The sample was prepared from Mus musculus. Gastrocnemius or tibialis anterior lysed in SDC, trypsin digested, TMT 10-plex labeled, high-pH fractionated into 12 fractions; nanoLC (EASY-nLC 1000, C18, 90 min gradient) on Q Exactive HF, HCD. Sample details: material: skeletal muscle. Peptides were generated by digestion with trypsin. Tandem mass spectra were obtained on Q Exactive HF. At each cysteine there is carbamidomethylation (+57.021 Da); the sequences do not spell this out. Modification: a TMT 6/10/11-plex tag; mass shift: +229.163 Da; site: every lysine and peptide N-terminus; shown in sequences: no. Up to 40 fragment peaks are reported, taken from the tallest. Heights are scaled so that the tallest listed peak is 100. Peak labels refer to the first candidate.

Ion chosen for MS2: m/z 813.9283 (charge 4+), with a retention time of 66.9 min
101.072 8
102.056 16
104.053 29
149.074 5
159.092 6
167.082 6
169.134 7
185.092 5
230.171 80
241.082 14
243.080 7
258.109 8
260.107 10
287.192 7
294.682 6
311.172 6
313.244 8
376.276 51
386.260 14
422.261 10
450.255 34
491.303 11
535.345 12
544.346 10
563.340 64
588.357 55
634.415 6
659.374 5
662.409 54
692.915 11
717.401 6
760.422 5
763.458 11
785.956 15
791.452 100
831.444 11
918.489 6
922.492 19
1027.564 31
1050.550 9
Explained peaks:
376.276	y1
491.303	y2
588.357	y3
294.682	y3²⁺
717.401	y4
831.444	y5
1027.564	y7
692.915	y8²⁺
785.956	y9²⁺
287.192	b1
450.255	b2
563.340	b3
662.409	b4
791.452	b5
922.492	b6
1050.550	b7
422.261	a2
535.345	a3
634.415	a4
763.458	a5
258.109	QE internal
260.107	MQ internal
311.172	PVN internal
544.346	WK internal
659.374	DWK internal
760.422	TDWK internal
101.072	Imm-Q
102.056	Imm-E
104.053	Imm-M
159.092	Imm-W
230.171	cleaved tag
Peptide: GYIVEMQEEGTTDWKPVNEPDK (confident, 99%)
Molecular formula: C136[13C]12H229N30[15N]3O46S
Mass error: +6.5 ppm
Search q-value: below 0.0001
Source protein: Titin (Ttn, A2ASS6)
Protein positions: 17527-17548
Taxon: Mus musculus